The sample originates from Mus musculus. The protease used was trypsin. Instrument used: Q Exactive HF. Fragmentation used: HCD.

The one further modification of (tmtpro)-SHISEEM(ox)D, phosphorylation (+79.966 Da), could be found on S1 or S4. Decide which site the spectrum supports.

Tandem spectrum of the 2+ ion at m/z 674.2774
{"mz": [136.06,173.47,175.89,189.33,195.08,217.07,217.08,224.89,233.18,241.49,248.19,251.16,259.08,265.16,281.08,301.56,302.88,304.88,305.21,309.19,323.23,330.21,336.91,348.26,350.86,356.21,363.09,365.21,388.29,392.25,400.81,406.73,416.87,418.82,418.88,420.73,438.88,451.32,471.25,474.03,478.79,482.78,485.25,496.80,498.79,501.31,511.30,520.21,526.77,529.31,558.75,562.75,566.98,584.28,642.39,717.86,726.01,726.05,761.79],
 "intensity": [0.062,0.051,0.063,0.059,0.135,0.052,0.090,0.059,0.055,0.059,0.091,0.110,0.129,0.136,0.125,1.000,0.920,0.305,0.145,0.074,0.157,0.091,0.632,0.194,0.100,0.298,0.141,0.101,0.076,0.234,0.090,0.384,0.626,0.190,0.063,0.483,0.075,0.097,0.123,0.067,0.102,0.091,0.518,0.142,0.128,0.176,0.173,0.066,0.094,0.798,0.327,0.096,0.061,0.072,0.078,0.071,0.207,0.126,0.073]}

The modification sits at S4, so the peptide is (tmtpro)-SHIS(ph)EEM(ox)D. b1 at 392.25, b2 at 529.31 and b3 at 642.39: consistent with S4, not with S1.

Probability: 99%
Peak annotations: 217.08 y2-CH4SO | 281.08 y2 | 305.21 cleaved tag | 356.21 b4-H3PO4++ | 392.25 b1 | 420.73 b5-H3PO4++ | 485.25 b6-H3PO4++ | 501.31 a2 | 511.30 b2-H2O | 529.31 b2 | 642.39 b3